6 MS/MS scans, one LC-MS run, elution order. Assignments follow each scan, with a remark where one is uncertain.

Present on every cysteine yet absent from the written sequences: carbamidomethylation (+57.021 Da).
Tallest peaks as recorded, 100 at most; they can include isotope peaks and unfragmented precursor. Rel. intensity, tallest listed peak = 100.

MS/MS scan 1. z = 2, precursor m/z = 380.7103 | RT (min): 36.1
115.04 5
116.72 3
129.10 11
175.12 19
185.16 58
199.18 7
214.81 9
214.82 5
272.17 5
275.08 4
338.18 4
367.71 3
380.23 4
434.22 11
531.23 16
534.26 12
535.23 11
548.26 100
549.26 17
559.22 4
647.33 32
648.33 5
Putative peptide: IVNGAMR
Match probability: 0.90
Modifications: none | Share of listed intensity explained: 75% | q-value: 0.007
Fragment matches: 175.12 y1; 185.16 a2; 434.22 y4; 531.23 y5-17; 548.26 y5; 549.26 y5+i; 647.33 y6; 648.33 y6+i

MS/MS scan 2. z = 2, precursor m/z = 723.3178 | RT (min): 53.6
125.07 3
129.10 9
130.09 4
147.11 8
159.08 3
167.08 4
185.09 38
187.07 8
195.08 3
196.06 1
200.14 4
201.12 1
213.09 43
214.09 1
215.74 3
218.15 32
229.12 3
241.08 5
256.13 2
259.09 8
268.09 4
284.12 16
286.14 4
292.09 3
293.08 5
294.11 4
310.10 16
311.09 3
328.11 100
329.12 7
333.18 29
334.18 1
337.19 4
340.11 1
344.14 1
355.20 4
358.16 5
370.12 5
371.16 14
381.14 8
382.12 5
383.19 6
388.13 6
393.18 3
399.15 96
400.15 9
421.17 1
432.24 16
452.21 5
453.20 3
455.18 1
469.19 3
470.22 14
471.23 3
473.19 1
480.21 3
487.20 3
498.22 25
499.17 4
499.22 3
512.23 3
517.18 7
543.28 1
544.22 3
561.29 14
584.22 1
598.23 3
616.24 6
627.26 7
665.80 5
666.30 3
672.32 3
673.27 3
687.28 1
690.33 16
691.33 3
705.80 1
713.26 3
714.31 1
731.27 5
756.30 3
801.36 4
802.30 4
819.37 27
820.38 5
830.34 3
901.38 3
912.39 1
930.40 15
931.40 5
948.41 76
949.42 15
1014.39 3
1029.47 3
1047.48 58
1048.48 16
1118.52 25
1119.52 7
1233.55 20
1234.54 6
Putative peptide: no peptide assigned

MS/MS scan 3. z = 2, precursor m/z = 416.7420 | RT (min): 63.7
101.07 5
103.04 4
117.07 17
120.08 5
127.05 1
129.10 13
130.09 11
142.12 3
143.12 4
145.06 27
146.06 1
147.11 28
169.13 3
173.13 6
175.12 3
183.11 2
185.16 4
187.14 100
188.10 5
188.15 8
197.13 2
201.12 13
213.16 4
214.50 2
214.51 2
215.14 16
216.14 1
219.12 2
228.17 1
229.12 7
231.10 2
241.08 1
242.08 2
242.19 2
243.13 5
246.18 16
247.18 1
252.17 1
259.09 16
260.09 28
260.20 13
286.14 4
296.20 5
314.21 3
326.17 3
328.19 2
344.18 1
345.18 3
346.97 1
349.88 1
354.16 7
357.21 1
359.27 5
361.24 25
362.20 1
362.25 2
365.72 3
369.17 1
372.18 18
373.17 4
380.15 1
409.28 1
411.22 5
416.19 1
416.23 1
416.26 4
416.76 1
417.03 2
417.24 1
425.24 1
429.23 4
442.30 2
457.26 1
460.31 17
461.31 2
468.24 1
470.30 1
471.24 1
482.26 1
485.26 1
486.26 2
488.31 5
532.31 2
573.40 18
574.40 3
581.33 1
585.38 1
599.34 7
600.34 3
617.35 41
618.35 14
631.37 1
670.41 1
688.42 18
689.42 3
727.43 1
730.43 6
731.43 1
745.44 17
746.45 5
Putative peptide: SGDLVTLK
Match probability: 0.99
Modifications: none | Share of listed intensity explained: 42% | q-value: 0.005
Fragment matches: 117.07 a2; 127.05 b2-18; 129.10 y1-18; 130.09 y1-17; 145.06 b2; 146.06 b2+i; 147.11 y1; 242.08 b3-18; 242.19 y2-18; 260.09 b3; 260.20 y2; 286.14 internal-GDL; 296.20 internal-LVT-18; 314.21 internal-LVT; 328.19 internal-DLV; 345.18 a4; 361.24 y3; 362.25 y3+i; 373.17 b4; 429.23 internal-DLVT; 442.30 y4-18; 460.31 y4; 461.31 y4+i; 573.40 y5; 574.40 y5+i; 670.41 y6-18; 688.42 y6; 689.42 y6+i; 727.43 y7-18; 745.44 y7; 746.45 y7+i

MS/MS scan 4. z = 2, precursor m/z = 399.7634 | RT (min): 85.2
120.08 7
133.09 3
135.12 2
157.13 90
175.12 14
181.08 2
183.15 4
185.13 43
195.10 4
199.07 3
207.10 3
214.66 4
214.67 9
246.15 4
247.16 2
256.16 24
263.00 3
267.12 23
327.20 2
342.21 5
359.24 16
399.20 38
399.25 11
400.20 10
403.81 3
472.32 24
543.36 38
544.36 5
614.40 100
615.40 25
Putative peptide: ALAAILAR
Match probability: 0.95
Modifications: none | Share of listed intensity explained: 75% | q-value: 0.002
Fragment matches: 157.13 a2; 175.12 y1; 185.13 b2; 246.15 y2; 256.16 b3; 327.20 b4; 342.21 y3-17; 359.24 y3; 472.32 y4; 543.36 y5; 544.36 y5+i; 614.40 y6; 615.40 y6+i

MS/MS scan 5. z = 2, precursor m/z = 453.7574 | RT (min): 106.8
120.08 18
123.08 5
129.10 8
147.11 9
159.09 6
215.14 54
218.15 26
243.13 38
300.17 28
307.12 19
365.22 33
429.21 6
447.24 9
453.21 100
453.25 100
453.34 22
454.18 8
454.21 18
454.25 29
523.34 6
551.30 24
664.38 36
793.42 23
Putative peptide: LELWFAK
Match probability: 0.98
Modifications: none | Share of listed intensity explained: 51% | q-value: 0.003
Fragment matches: 120.08 immonium F; 129.10 y1-18; 147.11 y1; 159.09 immonium W; 215.14 a2; 218.15 y2; 243.13 b2; 300.17 internal-LW; 365.22 y3; 429.21 internal-ELW; 447.24 internal-LWF; 551.30 y4; 664.38 y5; 793.42 y6

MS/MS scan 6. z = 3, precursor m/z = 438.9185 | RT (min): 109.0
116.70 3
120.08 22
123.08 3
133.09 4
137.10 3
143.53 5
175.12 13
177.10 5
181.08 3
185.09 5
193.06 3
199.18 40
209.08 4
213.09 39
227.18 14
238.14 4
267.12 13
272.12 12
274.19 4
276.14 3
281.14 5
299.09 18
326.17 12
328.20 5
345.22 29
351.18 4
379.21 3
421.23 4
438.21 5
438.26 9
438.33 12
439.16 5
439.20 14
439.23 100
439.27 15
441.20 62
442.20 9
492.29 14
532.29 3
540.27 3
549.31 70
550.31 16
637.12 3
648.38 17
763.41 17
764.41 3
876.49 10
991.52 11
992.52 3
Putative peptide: IIPDIDVGFAVR
Match probability: 0.99
Modifications: none | Share of listed intensity explained: 62% | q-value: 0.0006
Fragment matches: 120.08 immonium F; 175.12 y1; 185.09 internal-PD-28; 199.18 a2; 213.09 internal-PD; 227.18 b2; 274.19 y2; 276.14 internal-GFA; 326.17 internal-IPD; 328.20 y3-17; 345.22 y3; 441.20 internal-PDID; 442.20 internal-PDID+i; 492.29 y4; 532.29 y5-17; 540.27 internal-PDIDV; 549.31 y5; 550.31 y5+i; 648.38 y6; 763.41 y7; 764.41 y7+i; 876.49 y8; 991.52 y9; 992.52 y9+i

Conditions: The biological source of the sample is Stylophora pistillata. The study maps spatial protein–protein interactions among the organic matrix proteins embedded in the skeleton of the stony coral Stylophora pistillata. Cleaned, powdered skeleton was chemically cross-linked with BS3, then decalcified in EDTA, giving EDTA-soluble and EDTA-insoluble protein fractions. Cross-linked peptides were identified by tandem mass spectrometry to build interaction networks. Bleached skeletal powder cross-linked with BS3 (5 or 10 mM), decalcified in 0.5 M EDTA into soluble and insoluble fractions, SDS-PAGE stacked, in-gel trypsin digestion; C18 reversed-phase LC-MS/MS on Q Exactive HF, cross-link search. Conditions of this sample: material: skeleton (cleaned skeletal powder); treatment: BS3 cross-linking; extract: EDTA-soluble skeletal organic matrix. Protein cleavage by trypsin. These spectra were measured on Q Exactive HF.